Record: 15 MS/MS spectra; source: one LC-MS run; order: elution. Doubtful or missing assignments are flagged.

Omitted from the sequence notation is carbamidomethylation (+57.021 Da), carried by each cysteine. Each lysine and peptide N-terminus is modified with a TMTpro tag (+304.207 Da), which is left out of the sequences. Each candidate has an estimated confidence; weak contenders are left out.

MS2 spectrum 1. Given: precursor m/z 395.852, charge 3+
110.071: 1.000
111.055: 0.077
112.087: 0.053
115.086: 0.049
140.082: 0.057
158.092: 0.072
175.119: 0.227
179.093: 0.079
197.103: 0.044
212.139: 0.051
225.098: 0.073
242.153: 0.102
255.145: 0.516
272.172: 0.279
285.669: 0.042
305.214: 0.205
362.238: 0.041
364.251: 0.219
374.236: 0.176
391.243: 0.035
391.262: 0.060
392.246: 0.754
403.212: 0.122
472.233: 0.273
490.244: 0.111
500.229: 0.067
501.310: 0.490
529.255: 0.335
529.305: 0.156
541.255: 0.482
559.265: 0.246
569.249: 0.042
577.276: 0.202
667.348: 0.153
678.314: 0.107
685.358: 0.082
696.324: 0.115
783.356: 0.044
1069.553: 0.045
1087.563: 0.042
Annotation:
175.119	y1 +R
272.172	y2 +P
403.212	y3 +M
490.244	y4 +S
392.246	b1 +S
529.305	b2 +H
158.092	y1-NH3
255.145	y2-NH3
472.233	y4-H2O
559.265	y5-H3PO4
696.324	y6-H3PO4
685.358	b4-H3PO4
364.251	a1
501.310	a2
110.071	imm H
112.087	imm R-NH3
305.214	tag ion
Sequence: SHS(+79.97)SMPR
Conf.: leaning, 65%
Lower-ranked matches: SHSS(+79.97)MPR (doubtful, 30%)
The doubt is over which residue is modified.

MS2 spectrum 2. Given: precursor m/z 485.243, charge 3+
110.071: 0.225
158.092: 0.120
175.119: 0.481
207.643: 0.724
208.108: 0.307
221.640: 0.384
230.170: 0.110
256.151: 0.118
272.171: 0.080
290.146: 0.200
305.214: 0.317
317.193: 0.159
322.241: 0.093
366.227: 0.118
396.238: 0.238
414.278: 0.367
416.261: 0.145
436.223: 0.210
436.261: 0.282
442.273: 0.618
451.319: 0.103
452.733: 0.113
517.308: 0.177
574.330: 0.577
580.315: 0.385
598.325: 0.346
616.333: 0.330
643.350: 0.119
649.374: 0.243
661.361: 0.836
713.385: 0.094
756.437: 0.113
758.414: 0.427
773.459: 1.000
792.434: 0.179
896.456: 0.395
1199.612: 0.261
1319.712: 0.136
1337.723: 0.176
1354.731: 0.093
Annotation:
175.119	y1 +R
317.193	y3 +AA
416.261	y4 +V
517.308	y5 +T
574.330	y6 +G
661.361	y7 +S
758.414	y8 +P
442.273	b1 +H
221.640	b1^2
158.092	y1-NH3
643.350	y7-H2O
256.151	b2-H2O^2
598.325	b3-H3PO4
414.278	a1
110.071	imm H
305.214	tag ion
Sequence: HSS(+79.97)PSGTVAAR
Conf.: tentative, 50%
Lower-ranked matches: HS(+79.97)SPSGTVAAR (tentative, 50%)
The doubt is over which residue is modified.

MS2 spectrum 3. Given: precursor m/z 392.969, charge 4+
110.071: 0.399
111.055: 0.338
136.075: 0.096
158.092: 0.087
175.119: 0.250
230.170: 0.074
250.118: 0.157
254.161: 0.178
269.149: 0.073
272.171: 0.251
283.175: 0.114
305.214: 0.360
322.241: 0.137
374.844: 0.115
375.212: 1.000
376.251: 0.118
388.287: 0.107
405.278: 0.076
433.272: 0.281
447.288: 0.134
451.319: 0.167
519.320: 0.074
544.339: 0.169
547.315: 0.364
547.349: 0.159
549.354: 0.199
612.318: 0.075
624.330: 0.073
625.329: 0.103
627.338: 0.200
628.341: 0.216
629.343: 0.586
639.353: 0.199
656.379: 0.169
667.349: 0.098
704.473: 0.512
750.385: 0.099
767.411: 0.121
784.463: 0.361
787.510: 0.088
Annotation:
451.319	y1 +K
704.473	y3 +PR
433.272	b1 +Q
547.315	b2 +N
787.510	y4-H3PO4
667.349	b3-NH3
767.411	b4-H3PO4
405.278	a1
519.320	a2
656.379	a3
110.071	imm H
305.214	tag ion
Sequence: QNHT(+79.97)PRK
Conf.: confident, 99%

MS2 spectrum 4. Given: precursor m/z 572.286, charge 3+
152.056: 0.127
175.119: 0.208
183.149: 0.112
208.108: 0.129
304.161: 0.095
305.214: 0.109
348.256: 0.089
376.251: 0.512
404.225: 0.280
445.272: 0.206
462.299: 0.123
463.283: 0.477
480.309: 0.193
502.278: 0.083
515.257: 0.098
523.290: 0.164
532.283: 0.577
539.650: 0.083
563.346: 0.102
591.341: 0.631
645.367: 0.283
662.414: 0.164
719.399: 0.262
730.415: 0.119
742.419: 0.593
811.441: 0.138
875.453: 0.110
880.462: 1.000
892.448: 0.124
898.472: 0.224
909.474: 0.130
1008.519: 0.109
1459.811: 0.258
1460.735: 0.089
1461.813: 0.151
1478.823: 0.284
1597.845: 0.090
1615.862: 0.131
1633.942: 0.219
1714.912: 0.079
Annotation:
175.119	y1 +R
404.225	y3 +TQ
532.283	y4 +Q
645.367	y5 +I
742.419	y6 +P
376.251	b1 +A
463.283	b2 +S
591.341	b3 +Q
719.399	b4 +Q
515.257	y4-NH3
811.441	y7-H3PO4
898.472	y8-H3PO4
445.272	b2-H2O
875.453	b6-H3PO4
348.256	a1
563.346	a3
305.214	tag ion
Sequence: ASQQSS(+79.97)PIQTQR
Conf.: fairly confident, 95%

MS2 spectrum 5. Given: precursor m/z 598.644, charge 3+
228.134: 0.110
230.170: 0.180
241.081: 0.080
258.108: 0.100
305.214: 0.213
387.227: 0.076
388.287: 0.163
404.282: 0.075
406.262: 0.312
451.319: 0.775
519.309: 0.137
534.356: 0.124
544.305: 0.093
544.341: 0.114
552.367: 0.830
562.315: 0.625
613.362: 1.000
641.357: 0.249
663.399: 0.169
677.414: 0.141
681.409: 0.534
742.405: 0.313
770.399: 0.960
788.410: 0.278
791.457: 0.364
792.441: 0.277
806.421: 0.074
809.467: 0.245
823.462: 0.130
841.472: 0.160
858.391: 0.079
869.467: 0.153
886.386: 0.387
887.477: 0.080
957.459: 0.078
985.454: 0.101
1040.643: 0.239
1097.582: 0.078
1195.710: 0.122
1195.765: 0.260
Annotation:
451.319	y1 +K
552.367	y2 +T
681.409	y3 +E
809.467	y4 +Q
406.262	b1 +T
886.386	b5
985.454	b6 +V
534.356	y2-H2O
663.399	y3-H2O
791.457	y4-H2O
792.441	y4-NH3
562.315	b3-H3PO4
788.410	b5-H3PO4
887.477	b6-H3PO4
858.391	a5
957.459	a6
228.134	int VQ
258.108	int QE
305.214	tag ion
Sequence: TSS(+79.97)PEVQETK
Conf.: leaning, 75%
Lower-ranked matches: TS(+79.97)SPEVQETK (doubtful, 20%)
The doubt is over which residue is modified.

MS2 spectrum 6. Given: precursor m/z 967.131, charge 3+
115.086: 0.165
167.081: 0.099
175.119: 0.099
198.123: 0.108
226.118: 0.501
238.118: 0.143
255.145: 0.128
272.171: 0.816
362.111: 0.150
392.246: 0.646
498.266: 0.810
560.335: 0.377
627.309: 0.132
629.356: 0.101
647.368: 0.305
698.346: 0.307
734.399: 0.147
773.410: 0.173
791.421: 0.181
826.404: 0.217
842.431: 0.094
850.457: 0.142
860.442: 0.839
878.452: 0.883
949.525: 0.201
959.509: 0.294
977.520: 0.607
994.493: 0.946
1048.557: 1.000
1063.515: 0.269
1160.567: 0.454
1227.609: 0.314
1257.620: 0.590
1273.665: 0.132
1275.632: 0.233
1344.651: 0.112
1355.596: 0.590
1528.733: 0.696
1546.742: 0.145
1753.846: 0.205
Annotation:
175.119	y1 +R
272.171	y2 +P
498.266	y4 +PE
627.309	y5 +E
698.346	y6 +A
826.404	y7 +Q
994.493	y9 +PA
1355.596	y12 +PPS(+79.97)
392.246	b1 +S
560.335	b3 +PA
647.368	b4 +S
734.399	b5 +S
791.421	b6 +G
878.452	b7 +S
977.520	b8 +V
1048.557	b9 +A
1273.665	b11 +PQ
255.145	y2-NH3
1063.515	y10-H3PO4
1160.567	y11-H3PO4
1257.620	y12-H3PO4
1344.651	y13-H3PO4
1528.733	y15-H3PO4
1753.846	y17-H3PO4
629.356	b4-H2O
773.410	b6-H2O
860.442	b7-H2O
959.509	b8-H2O
850.457	a7
949.525	a8
198.123	int PQ-CO
226.118	int PQ
362.111	int PPS(+79.97)
Sequence: SPASSGSVAPQPSSPPS(+79.97)PAQAEPEPR
Conf.: confident, 98%

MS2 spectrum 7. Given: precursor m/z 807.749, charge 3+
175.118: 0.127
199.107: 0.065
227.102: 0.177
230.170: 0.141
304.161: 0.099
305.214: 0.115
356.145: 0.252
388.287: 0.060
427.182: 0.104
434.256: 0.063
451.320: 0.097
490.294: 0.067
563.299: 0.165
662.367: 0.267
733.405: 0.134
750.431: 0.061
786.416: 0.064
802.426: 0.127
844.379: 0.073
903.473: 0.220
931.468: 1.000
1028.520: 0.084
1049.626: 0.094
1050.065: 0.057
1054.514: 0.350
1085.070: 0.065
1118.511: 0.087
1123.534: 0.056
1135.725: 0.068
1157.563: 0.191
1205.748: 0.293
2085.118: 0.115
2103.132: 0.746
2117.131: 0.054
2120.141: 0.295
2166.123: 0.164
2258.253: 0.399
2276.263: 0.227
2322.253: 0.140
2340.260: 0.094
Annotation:
175.118	y1 +R
304.161	y2 +E
1118.511	y9
490.294	b2 +GQ
844.379	y7-CH4SO
1054.514	y9-CH4SO
1205.748	b6-H3PO4
786.416	p-CH4SO^3
305.214	tag ion
Sequence: GQLTKS(+79.97)PLAQM(+15.99)EEER
Conf.: leaning, 75%
Lower-ranked matches: GQLT(+79.97)KSPLAQM(+15.99)EEER (doubtful, 15%)
The doubt is over which residue is modified.

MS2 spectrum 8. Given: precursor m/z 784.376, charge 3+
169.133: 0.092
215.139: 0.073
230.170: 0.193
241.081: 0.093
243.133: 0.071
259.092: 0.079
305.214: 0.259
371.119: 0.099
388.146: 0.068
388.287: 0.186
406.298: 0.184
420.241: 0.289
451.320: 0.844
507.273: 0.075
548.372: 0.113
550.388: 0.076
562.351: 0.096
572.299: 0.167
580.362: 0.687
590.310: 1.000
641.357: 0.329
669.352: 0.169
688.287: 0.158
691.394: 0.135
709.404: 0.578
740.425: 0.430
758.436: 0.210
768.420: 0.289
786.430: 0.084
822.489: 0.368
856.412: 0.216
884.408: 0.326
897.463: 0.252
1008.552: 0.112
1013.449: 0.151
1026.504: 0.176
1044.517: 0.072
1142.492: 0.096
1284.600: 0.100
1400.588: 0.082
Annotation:
451.320	y1 +K
580.362	y2 +E
709.404	y3 +E
822.489	y4 +L
1008.552	y6 +GE
420.241	b1 +D
507.273	b2 +S
688.287	b3 +T(+79.97)
884.408	b5 +PV
1013.449	b6 +E
1142.492	b7 +E
1400.588	b10 +SNG
562.351	y2-H2O
691.394	y3-H2O
590.310	b3-H3PO4
786.430	b5-H3PO4
1044.517	b7-H3PO4
856.412	a5
215.139	int EL-CO
241.081	int EE-H2O
243.133	int EL
259.092	int EE
388.146	int ESNG
305.214	tag ion
Sequence: DST(+79.97)PVEESNGELEEK
Conf.: confident, 98%

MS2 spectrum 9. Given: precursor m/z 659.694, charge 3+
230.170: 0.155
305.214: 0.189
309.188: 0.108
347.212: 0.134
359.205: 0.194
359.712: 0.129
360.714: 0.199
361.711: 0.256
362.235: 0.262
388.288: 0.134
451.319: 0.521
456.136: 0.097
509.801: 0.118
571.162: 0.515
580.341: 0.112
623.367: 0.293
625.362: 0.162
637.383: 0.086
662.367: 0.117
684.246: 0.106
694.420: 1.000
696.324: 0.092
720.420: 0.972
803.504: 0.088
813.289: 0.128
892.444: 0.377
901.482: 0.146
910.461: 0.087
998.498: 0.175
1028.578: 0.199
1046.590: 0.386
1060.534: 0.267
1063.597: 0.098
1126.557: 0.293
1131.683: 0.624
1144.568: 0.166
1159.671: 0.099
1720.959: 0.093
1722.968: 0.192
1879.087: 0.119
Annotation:
451.319	y1 +K
623.367	y3 +GD
720.420	y4 +P
360.714	y4^2
1144.568	b7
309.188	b3-H3PO4^2
359.712	b4-H3PO4^2
998.498	b6-H2O
1046.590	b7-H3PO4
1126.557	b7-H2O
1159.671	b8-H3PO4
580.341	b8-H3PO4^2
305.214	tag ion
Sequence: RSS(+79.97)TLSQLPGDK
Conf.: tentative, 55%
Lower-ranked matches: RS(+79.97)STLSQLPGDK (doubtful, 35%); RSST(+79.97)LSQLPGDK (doubtful, 5%)
The doubt is over which residue is modified.

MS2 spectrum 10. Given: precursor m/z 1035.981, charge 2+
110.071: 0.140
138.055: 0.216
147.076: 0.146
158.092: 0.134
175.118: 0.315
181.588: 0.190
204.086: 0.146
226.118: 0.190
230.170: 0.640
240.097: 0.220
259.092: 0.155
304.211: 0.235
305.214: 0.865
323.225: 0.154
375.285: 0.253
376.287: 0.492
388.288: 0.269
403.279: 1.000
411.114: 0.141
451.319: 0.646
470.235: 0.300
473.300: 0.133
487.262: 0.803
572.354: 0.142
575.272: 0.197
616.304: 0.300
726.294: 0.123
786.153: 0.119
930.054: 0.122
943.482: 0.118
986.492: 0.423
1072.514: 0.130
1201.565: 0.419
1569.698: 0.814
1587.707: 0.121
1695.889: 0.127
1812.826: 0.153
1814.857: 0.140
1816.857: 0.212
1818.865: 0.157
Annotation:
175.118	y1 +R
487.262	y4 +PQS
616.304	y5 +E
943.482	y8 +VVE
1072.514	y9 +E
1201.565	y10 +E
158.092	y1-NH3
470.235	y4-NH3
1569.698	y14-H3PO4
376.287	a1
305.214	tag ion
Sequence: VPS(+79.97)SDEEVVEEPQSR
Conf.: tentative, 55%
Lower-ranked matches: VPSS(+79.97)DEEVVEEPQSR (tentative, 45%)
The doubt is over which residue is modified.

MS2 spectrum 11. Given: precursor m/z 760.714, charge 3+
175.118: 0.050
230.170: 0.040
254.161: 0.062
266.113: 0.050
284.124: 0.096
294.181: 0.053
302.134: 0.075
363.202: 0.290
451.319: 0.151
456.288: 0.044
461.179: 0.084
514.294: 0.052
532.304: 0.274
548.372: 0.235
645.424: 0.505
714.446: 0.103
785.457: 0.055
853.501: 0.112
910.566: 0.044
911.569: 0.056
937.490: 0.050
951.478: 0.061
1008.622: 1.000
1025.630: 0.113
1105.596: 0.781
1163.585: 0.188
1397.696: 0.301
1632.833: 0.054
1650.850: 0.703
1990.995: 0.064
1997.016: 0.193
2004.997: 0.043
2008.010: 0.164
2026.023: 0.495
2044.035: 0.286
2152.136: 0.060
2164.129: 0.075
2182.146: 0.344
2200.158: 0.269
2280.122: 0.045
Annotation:
175.118	y1 +R
937.490	y7
1163.585	y9 +PE
1397.696	y11 +PH
1650.850	y13 +PR
1632.833	y13-H2O
532.304	b3-H3PO4
785.457	b5-H3PO4
2280.122	p
Sequence: ASS(+79.97)PRPHPEFLQTLCR
Conf.: fairly confident, 85%
Lower-ranked matches: AS(+79.97)SPRPHPEFLQTLCR (doubtful, 5%)
The doubt is over which residue is modified.

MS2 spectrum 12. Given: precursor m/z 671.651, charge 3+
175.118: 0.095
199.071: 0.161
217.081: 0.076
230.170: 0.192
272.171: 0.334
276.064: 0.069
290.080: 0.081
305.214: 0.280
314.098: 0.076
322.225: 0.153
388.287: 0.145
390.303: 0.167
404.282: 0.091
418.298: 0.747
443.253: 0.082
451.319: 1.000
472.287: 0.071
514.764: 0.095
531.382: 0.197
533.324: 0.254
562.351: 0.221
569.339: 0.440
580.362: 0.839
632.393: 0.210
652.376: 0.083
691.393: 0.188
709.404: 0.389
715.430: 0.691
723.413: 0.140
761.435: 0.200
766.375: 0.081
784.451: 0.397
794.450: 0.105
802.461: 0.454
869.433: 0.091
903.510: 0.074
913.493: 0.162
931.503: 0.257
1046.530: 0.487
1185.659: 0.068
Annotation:
451.319	y1 +K
580.362	y2 +E
709.404	y3 +E
869.433	y4 +C
418.298	b1 +I
531.382	b2 +L
562.351	y2-H2O
691.393	y3-H2O
715.430	b4-H3PO4
802.461	b5-H3PO4
931.503	b6-H3PO4
1046.530	b7-H3PO4
390.303	a1
199.071	int SE-H2O
217.081	int SE
276.064	int DC
290.080	int CE
305.214	tag ion
Sequence: ILS(+79.97)DSEDCEEK
Conf.: leaning, 80%
Lower-ranked matches: ILSDS(+79.97)EDCEEK (doubtful, 15%)
The doubt is over which residue is modified.

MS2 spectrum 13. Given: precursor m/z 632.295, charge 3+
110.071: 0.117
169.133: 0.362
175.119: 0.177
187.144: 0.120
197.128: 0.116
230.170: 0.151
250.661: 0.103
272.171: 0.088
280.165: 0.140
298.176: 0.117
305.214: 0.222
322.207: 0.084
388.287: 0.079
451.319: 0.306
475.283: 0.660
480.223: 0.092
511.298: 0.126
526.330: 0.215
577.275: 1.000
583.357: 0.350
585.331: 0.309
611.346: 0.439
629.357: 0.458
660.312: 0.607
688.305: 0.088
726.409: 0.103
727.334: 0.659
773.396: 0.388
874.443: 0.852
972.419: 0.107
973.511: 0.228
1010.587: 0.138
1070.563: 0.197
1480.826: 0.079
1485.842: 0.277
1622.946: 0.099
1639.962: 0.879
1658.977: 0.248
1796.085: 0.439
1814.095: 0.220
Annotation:
175.119	y1 +R
480.223	y4 +SSM
577.275	y5 +P
972.419	y8 +TIT(+79.97)
727.334	b4
660.312	y6-H3PO4
773.396	y7-H3PO4
874.443	y8-H3PO4
973.511	y9-H3PO4
1070.563	y10-H3PO4
475.283	b2-H3PO4
629.357	b4-H3PO4
726.409	b5-H3PO4
169.133	int PV-CO
197.128	int PV
280.165	int PVT-H2O
298.176	int PVT
305.214	tag ion
Sequence: TS(+79.97)PGPVTIT(+79.97)PSSMR
Conf.: fairly confident, 90%
Lower-ranked matches: T(+79.97)SPGPVTIT(+79.97)PSSMR (doubtful, 5%)
The doubt is over which residue is modified.

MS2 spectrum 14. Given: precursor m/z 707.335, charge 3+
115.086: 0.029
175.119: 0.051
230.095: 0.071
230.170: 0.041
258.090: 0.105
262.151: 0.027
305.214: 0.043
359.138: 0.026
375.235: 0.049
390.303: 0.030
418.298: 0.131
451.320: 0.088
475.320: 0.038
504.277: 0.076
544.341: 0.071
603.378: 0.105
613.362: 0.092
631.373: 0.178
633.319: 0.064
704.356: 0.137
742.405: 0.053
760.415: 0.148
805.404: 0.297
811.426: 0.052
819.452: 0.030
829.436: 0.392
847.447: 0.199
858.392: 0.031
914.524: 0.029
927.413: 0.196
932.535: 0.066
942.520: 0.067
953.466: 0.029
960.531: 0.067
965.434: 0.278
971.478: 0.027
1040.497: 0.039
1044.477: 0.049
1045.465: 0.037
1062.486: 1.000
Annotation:
175.119	y1 +R
262.151	y2 +S
375.235	y3 +L
504.277	y4 +E
633.319	y5 +E
704.356	y6 +A
805.404	y7 +T
965.434	y8 +C
1062.486	y9 +P
418.298	b1 +L
475.320	b2 +G
858.392	b5 +S(+79.97)SE
1044.477	y9-H2O
1045.465	y9-NH3
544.341	b3-H3PO4
631.373	b4-H3PO4
760.415	b5-H3PO4
847.447	b6-H3PO4
927.413	b6-H2O
960.531	b7-H3PO4
1040.497	b7-H2O
390.303	a1
230.095	int PC-CO
258.090	int PC
359.138	int PCT
305.214	tag ion
Sequence: LGS(+79.97)SESLPCTAEELSR
Conf.: leaning, 80%
Lower-ranked matches: LGSS(+79.97)ESLPCTAEELSR (doubtful, 15%)
The doubt is over which residue is modified.

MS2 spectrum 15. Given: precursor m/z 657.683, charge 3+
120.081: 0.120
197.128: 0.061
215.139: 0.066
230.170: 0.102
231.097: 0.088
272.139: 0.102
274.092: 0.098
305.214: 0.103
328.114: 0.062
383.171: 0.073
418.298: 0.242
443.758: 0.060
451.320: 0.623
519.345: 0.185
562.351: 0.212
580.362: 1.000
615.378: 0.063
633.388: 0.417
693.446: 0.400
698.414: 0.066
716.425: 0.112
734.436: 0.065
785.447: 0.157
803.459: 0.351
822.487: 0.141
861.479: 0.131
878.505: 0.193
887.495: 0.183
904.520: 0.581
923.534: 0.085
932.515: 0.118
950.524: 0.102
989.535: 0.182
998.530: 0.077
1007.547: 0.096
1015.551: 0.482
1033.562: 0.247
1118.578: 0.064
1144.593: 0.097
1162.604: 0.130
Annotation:
451.320	y1 +K
580.362	y2 +E
693.446	y3 +I
822.487	y4 +E
923.534	y5 +T
418.298	b1 +L
519.345	b2 +T
633.388	b3 +N
734.436	b4 +T
562.351	y2-H2O
615.378	b3-H2O
716.425	b4-H2O
803.459	b5-H3PO4
950.524	b6-H3PO4
231.097	int TE
120.081	imm F
305.214	tag ion
Sequence: LTNTS(+79.97)FTEIEK
Conf.: confident, 98%

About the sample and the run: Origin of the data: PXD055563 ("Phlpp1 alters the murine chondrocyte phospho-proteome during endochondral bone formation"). The sample derives from Mus musculus. Proteins were digested with trypsin. Acquisition was done on Orbitrap Fusion Lumos.